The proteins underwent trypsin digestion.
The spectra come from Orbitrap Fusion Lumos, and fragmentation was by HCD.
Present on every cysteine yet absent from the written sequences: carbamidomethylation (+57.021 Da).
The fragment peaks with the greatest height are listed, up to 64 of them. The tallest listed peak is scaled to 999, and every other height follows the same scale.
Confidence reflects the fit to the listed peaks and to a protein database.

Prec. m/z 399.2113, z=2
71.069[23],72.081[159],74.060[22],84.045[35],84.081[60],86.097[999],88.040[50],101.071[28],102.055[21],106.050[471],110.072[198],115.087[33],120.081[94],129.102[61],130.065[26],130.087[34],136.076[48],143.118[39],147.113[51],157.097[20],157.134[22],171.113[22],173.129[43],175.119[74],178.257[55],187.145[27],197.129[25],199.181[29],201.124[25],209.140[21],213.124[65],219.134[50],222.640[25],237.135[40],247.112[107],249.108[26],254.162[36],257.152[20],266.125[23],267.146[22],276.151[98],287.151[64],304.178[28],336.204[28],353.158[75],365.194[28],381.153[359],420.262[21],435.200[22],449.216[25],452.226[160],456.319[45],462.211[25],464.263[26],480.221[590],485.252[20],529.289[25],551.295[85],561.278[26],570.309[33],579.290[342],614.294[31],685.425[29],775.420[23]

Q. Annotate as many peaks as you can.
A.
- 106.050: y1 +S
- 219.134: y2 +I
- 381.153: b4
- 480.221: b5 +V
- 579.290: b6 +V
- 201.124: y2-H2O
- 462.211: b5-H2O
- 561.278: b6-H2O
- 88.040: a1
- 353.158: a4
- 452.226: a5
- 551.295: a6
- 209.140: internal HV-CO
- 237.135: internal HV
- 266.125: internal GAH
- 336.204: internal HVV
- 365.194: internal GAHV
- 72.081: imm V
- 86.097: imm L/I
- 110.072: imm H

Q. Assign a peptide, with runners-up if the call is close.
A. DGAHVVIS (0.95)

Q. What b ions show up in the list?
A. b4, b5 and b6.

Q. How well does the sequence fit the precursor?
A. That is an error of +0.2 ppm, since the calculated m/z is 399.2112.